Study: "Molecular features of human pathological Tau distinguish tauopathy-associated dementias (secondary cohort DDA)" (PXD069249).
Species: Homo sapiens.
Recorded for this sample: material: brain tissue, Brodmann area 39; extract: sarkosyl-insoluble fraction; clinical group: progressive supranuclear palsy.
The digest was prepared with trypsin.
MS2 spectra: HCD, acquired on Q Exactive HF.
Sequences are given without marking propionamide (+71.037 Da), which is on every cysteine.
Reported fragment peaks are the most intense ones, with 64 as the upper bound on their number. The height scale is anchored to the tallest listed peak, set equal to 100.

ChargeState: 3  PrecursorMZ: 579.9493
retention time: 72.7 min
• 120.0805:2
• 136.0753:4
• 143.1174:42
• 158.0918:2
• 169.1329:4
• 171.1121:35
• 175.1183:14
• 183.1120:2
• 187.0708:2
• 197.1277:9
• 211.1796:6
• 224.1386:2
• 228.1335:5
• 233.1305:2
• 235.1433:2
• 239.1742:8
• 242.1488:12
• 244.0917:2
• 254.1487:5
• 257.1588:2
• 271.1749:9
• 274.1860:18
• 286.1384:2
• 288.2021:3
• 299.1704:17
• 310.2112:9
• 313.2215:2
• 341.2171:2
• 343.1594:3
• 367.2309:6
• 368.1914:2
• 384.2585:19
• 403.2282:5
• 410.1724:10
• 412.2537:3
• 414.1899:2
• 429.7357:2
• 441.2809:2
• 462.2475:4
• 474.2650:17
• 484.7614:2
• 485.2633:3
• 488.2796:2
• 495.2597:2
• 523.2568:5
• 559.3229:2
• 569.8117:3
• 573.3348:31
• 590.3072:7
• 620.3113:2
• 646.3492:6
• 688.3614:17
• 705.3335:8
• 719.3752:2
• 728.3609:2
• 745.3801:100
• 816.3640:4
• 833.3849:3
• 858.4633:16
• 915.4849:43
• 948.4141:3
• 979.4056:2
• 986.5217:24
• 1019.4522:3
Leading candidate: YVM[+15.9949]LPVADQDQCIR [good]
Mods: oxidation on M3 | Calculated mass: 1736.8226 Da | Mass error: +2.0 ppm | Intensity explained: 15% | Backbone bonds with an ion: 11 of 13 | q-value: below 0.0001 | Protein: Haptoglobin (HP, P00738) | Protein's organism: Homo sapiens
Fragment assignments:
136.0753 → Imm-Y
158.0918 → y1-NH3
175.1183 → y1
235.1433 → a2
271.1749 → y2-NH3
288.2021 → y2
410.1724 → b3
462.2475 → y3
495.2597 → a4
523.2568 → b4
590.3072 → y4
620.3113 → b5
705.3335 → y5
719.3752 → b6
816.3640 → y6-NH3
833.3849 → y6
948.4141 → y7
1019.4522 → y8
Looks chimeric with: GLAGLGDVAEVR, 2+, precursor 578.82. Ions: b2 171.1121, b3 242.1488, y2 274.1860, b4 299.1704, y3 403.2282, b5 412.2537, y4 474.2650, y5 573.3348, y6 688.3614, y7 745.3801, y8 858.4633, y9 915.4849, y10 986.5217